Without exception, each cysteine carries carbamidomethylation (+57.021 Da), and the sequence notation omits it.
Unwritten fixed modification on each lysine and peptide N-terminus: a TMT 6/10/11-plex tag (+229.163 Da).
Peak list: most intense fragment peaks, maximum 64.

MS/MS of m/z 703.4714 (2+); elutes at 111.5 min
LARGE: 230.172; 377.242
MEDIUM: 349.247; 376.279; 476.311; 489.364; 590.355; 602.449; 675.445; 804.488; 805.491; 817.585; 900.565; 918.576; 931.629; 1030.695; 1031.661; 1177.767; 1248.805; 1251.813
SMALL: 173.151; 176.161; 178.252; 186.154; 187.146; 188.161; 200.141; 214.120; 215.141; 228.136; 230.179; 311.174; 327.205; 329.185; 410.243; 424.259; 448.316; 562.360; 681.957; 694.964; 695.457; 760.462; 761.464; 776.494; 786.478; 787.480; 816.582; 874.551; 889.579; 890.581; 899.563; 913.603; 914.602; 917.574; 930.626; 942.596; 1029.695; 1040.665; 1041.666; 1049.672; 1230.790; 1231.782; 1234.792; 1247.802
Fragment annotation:
* 376.279 = y1+ +K
* 489.364 = y2+ +L
* 602.449 = y3+ +I
* 816.582 = y5+ +LT
* 930.626 = y6+ +N
* 1029.695 = y7+ +V
* 377.242 = b1+ +F
* 476.311 = b2+ +V
* 590.355 = b3+ +N
* 804.488 = b5+ +LT
* 917.574 = b6+ +I
* 913.603 = y6-NH3+
* 786.478 = b5-H2O+
* 899.563 = b6-H2O+
* 349.247 = a1+
* 448.316 = a2+
* 562.360 = a3+
* 776.494 = a5+
* 889.579 = a6+
* 187.146 = internal LT-CO
* 200.141 = internal NL-CO
* 214.120 = internal VN
* 215.141 = internal LT
* 228.136 = internal NL
* 311.174 = internal NLT-H2O
* 327.205 = internal VNL
* 329.185 = internal NLT
* 230.172 = intact tag
Peptide call: FVNLTILK (0.99)
Matched intensity: 59%
Source protein: Abortive phage infection protein C-terminal domain-containing protein (Dhaf_2826, B8FXD1)
Neutral mass: 1404.928 Da
Order not fixed by the main ion series: L4-T5

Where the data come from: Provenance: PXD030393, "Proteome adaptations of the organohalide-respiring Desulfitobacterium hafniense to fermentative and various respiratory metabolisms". Species sampled: Desulfitobacterium hafniense DCB-2. Experimental condition: strain: DCB-2; material: cells; extract: OFF-Gel peptide fraction; fraction: 12. Proteolysis was carried out with trypsin. How were the spectra acquired? On Orbitrap Fusion Lumos, using HCD.